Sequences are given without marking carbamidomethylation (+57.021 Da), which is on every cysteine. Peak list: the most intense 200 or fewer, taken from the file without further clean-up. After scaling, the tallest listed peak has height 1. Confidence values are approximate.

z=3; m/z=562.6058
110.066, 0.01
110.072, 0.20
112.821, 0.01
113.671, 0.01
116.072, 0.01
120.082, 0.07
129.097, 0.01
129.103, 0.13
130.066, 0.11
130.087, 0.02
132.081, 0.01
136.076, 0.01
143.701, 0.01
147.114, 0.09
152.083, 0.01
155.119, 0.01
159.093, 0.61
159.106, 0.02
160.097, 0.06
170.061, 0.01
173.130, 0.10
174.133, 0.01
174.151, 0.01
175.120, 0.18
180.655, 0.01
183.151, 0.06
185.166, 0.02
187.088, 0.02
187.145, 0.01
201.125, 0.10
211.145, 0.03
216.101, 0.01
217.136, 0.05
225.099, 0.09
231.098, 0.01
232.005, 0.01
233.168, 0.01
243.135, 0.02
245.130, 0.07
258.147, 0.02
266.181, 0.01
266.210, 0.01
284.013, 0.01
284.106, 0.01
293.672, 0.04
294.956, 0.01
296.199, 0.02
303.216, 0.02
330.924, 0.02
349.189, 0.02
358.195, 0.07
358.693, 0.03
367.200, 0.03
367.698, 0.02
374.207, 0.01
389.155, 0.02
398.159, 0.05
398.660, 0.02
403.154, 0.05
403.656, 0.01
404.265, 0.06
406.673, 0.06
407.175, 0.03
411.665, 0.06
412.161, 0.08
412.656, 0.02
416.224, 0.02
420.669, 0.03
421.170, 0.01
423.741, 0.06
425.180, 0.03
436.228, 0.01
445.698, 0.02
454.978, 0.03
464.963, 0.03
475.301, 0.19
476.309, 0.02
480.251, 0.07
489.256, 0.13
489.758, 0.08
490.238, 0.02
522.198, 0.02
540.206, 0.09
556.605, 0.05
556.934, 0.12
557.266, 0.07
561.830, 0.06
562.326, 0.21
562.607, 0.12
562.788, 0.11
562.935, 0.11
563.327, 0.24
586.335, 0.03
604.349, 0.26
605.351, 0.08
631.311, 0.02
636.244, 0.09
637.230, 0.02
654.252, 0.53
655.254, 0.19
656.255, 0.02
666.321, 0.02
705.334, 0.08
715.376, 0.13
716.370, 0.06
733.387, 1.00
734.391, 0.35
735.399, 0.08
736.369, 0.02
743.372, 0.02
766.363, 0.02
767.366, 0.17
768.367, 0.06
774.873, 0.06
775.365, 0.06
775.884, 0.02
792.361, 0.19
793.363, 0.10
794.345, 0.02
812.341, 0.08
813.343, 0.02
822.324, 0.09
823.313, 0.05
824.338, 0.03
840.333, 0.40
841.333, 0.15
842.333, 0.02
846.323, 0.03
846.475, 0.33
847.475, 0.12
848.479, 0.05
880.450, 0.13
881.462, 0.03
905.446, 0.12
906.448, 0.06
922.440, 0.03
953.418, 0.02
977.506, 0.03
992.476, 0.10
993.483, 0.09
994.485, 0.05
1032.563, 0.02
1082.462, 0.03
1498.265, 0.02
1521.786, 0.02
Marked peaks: [(175.120, "y1"), (303.216, "y2"), (404.265, "y3"), (475.301, "y4"), (604.349, "y5"), (733.387, "y6"), (367.200, "y6²⁺"), (846.475, "y7"), (423.741, "y7²⁺"), (1032.563, "y8"), (631.311, "y10²⁺"), (774.873, "y13²⁺"), (225.099, "b2"), (425.180, "b4"), (540.206, "b5"), (654.252, "b6"), (840.333, "b7"), (420.669, "b7²⁺"), (953.418, "b8"), (1082.462, "b9"), (586.335, "y5-H2O"), (293.672, "y5-H2O²⁺"), (715.376, "y6-H2O"), (716.370, "y6-NH3"), (358.195, "y6-H2O²⁺"), (766.363, "y13-NH3²⁺"), (522.198, "b5-H2O"), (636.244, "b6-H2O"), (637.230, "b6-NH3"), (822.324, "b7-H2O"), (823.313, "b7-NH3"), (411.665, "b7-H2O²⁺"), (412.161, "b7-NH3²⁺"), (812.341, "a7"), (556.605, "precursor-H2O³⁺"), (556.934, "precursor-NH3³⁺"), (562.607, "precursor³⁺"), (243.135, "int(IE)"), (110.072, "immonium H"), (159.093, "immonium W"), (160.097, "immonium W isotope"), (358.693, "y6-H2O²⁺ isotope"), (367.698, "y6²⁺ isotope"), (421.170, "b7²⁺ isotope"), (476.309, "y4 isotope"), (557.266, "precursor-NH3³⁺ isotope"), (605.351, "y5 isotope"), (655.254, "b6 isotope"), (656.255, "b6 2nd isotope"), (734.391, "y6 isotope"), (735.399, "y6 2nd isotope"), (813.343, "a7 isotope"), (841.333, "b7 isotope"), (842.333, "b7 2nd isotope"), (847.475, "y7 isotope"), (848.479, "y7 2nd isotope")]
Suggested sequence: HSAEN(deam)NWIEEATKR - very likely
Modifications: deamidation on N5 | Monoisotopic mass: 1684.7805 Da | Precursor error: +8.9 ppm | Matched intensity: 62% | Backbone bonds with an ion: 12 of 13 | Protein: Dynein axonemal light chain 1 (DNAL1, Q4LDG9) | Position in protein: 156-169 | Protein's organism: Homo sapiens | Stretches of unproven order: A3-E4

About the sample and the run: The sample comes from Homo sapiens. Proteolysis was carried out with trypsin. Fragmentation was done with HCD.